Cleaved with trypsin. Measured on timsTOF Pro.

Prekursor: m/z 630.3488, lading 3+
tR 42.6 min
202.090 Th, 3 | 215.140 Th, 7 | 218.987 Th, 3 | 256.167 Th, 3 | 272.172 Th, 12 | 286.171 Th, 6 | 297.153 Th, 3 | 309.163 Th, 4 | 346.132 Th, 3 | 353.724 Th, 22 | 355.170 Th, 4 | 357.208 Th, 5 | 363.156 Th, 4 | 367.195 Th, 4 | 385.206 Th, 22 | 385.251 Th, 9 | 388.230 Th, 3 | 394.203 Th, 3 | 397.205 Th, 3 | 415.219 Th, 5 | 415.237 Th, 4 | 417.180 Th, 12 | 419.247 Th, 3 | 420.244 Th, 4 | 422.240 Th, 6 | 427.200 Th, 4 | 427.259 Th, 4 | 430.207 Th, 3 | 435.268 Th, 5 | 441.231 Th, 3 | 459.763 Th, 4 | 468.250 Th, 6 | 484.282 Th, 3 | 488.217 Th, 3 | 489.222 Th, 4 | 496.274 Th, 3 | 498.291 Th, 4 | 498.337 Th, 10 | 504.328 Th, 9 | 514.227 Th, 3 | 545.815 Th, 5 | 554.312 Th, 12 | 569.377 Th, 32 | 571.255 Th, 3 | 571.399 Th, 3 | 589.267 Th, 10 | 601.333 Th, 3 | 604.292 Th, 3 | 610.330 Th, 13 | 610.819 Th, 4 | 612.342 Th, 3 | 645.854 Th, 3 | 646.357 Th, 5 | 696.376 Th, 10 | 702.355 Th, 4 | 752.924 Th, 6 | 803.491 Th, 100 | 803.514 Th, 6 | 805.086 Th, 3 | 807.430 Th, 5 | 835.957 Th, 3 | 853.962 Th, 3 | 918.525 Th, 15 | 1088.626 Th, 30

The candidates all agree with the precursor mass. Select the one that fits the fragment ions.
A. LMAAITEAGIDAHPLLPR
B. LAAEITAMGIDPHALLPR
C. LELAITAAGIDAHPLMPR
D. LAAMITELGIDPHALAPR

Candidate B.

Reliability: 99%
What each peak is:
ion	m/z
y2	272.172
y3	385.251
y4	498.337
y5	569.377
y6++	353.724
y7	803.491
y8	918.525
y8++	459.763
y10	1088.626
y11++	610.330
y12++	645.854
y13++	696.376
y14++	752.924
b3	256.167
b4	385.206
b5	498.291
y11-H2O++	601.333
b4-H2O	367.195
int. IT	215.140
int. AEIT	415.219
int. MGID	417.180